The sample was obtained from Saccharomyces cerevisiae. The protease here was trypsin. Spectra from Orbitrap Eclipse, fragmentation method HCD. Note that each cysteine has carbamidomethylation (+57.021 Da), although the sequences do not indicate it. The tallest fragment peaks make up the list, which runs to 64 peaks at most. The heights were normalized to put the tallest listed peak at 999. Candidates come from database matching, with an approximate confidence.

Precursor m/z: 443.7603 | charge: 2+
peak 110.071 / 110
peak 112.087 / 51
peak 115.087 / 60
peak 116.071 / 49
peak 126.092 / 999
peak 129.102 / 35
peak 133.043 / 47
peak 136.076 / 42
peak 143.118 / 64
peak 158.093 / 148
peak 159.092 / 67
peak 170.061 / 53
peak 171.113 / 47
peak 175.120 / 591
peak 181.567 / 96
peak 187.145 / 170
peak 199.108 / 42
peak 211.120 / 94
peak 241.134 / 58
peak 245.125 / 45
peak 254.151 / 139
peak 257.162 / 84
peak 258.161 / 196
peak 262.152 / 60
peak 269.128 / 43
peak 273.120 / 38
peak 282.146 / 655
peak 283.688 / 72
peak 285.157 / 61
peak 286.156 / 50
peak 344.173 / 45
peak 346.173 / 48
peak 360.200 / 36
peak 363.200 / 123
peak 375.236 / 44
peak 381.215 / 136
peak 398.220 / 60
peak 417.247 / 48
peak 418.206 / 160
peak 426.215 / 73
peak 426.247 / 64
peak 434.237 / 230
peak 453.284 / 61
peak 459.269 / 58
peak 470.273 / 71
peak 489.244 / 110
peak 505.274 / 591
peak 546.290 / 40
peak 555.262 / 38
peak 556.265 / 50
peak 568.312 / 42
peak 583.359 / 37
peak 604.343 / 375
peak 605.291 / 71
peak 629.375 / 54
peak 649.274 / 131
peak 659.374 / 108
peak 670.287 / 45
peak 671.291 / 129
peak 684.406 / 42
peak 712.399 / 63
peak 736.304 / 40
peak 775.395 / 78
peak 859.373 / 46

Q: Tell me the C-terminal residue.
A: Arginine, i.e. R.

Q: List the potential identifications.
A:
1) ARLELER, probability 0.95

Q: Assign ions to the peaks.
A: y1 175.120, y3 417.247, y4 546.290, y5 659.374, b4 470.273, b5 583.359, b6 712.399, y1-NH3 158.093, b2-NH3 211.120, a6 684.406, imm(R-NH3) 112.087

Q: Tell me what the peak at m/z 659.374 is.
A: Peak m/z 659.374 -> y5: the last 5 residues (LELER), charge 1+.

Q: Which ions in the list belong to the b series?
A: b4, b5 and b6.

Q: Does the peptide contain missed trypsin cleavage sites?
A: Count: 1. Location: after R2.

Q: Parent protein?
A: Protein SLA2 (SLA2, P33338), residues 540 to 546.